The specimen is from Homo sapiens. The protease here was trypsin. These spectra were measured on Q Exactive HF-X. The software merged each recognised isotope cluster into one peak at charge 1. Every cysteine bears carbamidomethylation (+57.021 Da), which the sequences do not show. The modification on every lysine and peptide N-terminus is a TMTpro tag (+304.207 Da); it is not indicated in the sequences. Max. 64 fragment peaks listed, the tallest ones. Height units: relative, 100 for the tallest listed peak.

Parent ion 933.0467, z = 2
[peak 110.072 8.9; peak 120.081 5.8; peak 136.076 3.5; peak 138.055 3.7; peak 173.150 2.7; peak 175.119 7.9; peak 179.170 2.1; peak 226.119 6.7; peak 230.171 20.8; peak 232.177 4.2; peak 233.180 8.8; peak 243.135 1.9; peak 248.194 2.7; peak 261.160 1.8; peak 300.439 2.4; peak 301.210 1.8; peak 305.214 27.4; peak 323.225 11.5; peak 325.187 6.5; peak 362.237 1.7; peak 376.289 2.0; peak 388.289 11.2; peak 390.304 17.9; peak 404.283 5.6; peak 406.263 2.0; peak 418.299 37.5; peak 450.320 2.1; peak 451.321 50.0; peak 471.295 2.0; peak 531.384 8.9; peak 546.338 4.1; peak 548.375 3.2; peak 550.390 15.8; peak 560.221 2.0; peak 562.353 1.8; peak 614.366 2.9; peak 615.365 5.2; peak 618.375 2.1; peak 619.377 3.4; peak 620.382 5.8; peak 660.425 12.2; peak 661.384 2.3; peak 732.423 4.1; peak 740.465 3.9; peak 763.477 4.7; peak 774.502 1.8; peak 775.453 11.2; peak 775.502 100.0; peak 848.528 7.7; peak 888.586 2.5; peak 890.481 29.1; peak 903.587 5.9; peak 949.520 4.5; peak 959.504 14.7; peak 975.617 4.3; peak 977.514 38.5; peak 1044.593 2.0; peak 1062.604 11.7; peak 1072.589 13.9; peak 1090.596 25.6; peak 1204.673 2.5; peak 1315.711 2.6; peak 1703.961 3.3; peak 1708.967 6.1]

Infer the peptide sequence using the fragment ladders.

The precursor, m/z 933.0467 with charge state 2+, has neutral mass 1864.079 Da.

y series (read from the C-terminus; start 19.018, water plus a proton):
y1 451.321: +432.303 = K(+304.21)
y2 550.390: +99.069 = V
y4 775.502: +225.112 = a gap (could be P + Q, in either order)
y5 888.586: +113.084 = L/I
y6 975.617: +87.031 = S
Delta (MH+ - last y): 889.47 = a stretch of undetermined residues

Reading the b ions from the N-terminus, with a proton (1.007) as the start:
b1 418.299: +417.292 = L/I with the terminal +304.21
b2 531.384: +113.085 = L/I
b3 660.425: +129.041 = E
b4 775.453: +115.028 = D
b5 890.481: +115.028 = possibly D
b6 977.514: +87.033 = S
b7 1090.596: +113.082 = L/I
b9 1315.711: +225.115 = a gap (could be P + Q, in either order)
From the last b ion to the whole peptide (MH+, less water): 531.36 = a gap (could be K(+304.21) + V, in either order)

Putting the steps together: LLED{115.028}SL{225.115}VK. This is not a full sequence. L is written for L/I.

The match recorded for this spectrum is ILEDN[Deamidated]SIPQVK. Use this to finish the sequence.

- N[Deamidated]: calculated 115.027, observed 115.028
- PQ: calculated 225.111, observed 225.115
Calculated mass 1864.080 Da; observed 1864.079 Da.

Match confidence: 0.99
Assigned peaks:
mz,ion
775.50,y4
451.32,y1
977.51,b6
418.30,b1
890.48,b5
305.21,intact tag
1090.60,b7
390.30,a1
550.39,y2
959.50,b6-H2O
1072.59,b7-H2O
660.43,b3
1062.60,a7
775.45,b4
531.38,b2
226.12,internal PQ
325.19,internal PQV
949.52,a6
975.62,y6
1315.71,b9
888.59,y5
243.14,internal LE